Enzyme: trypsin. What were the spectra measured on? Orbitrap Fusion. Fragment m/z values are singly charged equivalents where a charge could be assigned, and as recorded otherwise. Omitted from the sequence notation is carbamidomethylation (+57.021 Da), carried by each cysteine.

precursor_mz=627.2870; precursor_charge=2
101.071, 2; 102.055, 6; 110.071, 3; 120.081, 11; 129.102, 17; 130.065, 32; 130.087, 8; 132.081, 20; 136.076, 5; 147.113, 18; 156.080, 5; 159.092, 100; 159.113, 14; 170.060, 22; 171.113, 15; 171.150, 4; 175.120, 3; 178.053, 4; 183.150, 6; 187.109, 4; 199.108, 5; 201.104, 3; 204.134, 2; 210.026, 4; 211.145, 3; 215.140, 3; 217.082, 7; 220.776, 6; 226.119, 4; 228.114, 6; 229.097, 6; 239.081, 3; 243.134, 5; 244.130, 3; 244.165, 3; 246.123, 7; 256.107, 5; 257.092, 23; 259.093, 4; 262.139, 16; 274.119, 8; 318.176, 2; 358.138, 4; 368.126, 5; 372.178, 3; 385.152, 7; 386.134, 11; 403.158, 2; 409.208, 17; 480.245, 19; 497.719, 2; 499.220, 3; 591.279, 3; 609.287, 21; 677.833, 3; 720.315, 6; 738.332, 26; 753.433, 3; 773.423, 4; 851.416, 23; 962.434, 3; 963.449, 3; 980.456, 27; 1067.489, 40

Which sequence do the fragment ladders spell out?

The precursor ion at m/z 627.2870 carries charge 2+, so its neutral mass is 1252.559 Da.

y ladder, read from the C-terminal end, beginning with water plus a proton (19.018):
y1 147.113: +128.095 = K
y2 262.139: +115.026 = D
y3 409.208: +147.069 = F
y4 480.245: +71.037 = A
y5 609.287: +129.042 = E
y6 738.332: +129.045 = E
y7 851.416: +113.084 = L/I
y8 980.456: +129.040 = E
y9 1067.489: +87.033 = S
Gap between the last y ion and the whole peptide (MH+): 186.08 = W

b series | from N-terminus | start H+ (1.007):
b2 274.119: +273.112 = possibly C(+57.02) + L/I, or S + W (order not shown)
b3 403.158: +129.039 = E

The match is WSELEEAFDK (calculated mass 1252.561 Da). These steps cannot tell L from I.

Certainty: 99%
Ion assignments: 102.055 is imm(E), 120.081 is imm(F), 129.102 is y1-H2O, 130.087 is y1-NH3, 147.113 is y1, 159.092 is imm(W), 215.140 is int. EL-CO, 217.082 is int. SE, 243.134 is int. EL, 244.130 is y2-H2O, 246.123 is a2, 256.107 is b2-H2O, 259.093 is int. EE, 262.139 is y2, 274.119 is b2, 372.178 is int. ELE, 385.152 is b3-H2O, 403.158 is b3, 409.208 is y3, 480.245 is y4, 591.279 is y5-H2O, 609.287 is y5, 720.315 is y6-H2O, 738.332 is y6, 851.416 is y7, 980.456 is y8, 1067.489 is y9